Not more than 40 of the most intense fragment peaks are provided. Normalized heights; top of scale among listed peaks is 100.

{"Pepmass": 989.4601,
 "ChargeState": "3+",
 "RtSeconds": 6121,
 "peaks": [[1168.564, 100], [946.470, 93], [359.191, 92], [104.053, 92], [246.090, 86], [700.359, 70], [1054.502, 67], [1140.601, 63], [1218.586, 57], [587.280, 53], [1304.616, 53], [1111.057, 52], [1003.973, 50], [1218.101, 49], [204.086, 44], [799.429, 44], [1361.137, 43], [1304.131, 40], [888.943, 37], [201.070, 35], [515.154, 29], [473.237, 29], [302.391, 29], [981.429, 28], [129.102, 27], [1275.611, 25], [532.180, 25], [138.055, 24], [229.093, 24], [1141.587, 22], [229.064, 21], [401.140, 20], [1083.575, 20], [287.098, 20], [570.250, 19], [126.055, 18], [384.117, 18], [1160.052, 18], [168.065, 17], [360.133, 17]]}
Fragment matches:
359.191,y3
473.237,y4
587.280,y5
700.359,y6
799.429,y7
1083.575,y10
1140.601,y11
888.943,y16^2+
946.470,y17^2+
1003.973,y18^2+
1054.502,y19^2+
1111.057,y20^2+
1168.564,y21^2+
1218.101,y22^2+
1275.611,y23^2+
1304.131,y24^2+
1361.137,y25^2+
246.090,b2
360.133,b3
532.180,b5
1304.616,b24^2+
129.102,y1-H2O
570.250,y5-NH3
1160.052,y21-NH3^2+
229.064,b2-NH3
515.154,b5-NH3
229.093,internal NN
287.098,internal NGD
401.140,internal NNGD
104.053,imm(M)
1141.587,y11 isotope
1218.586,y22^2+ isotope
Ranking:
  MNNGDVDLTN[+0.9840]DRYSMVGGNLVINNPDK (98%)
PTMs: deamidation on N10
Formula: C122H196N36O46S2
Calculated monoisotopic mass: 2965.3546 Da
Precursor error: +1.3 ppm
Backbone bonds with an ion: 17 of 26
Precursor neutral mass: 2965.358 Da
Residues whose order the peaks leave open: M1-N2, R12-V16, G18-L20, P25-K27

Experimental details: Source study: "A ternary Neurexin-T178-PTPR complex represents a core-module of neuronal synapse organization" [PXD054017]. The study's record names Mus musculus and Rattus norvegicus. Conditions of this sample: material: brain membrane fraction; treatment: none (input membranes); method: Q Exactive HF-X, HCD top25. The proteins had been digested by trypsin. Fragmentation: HCD.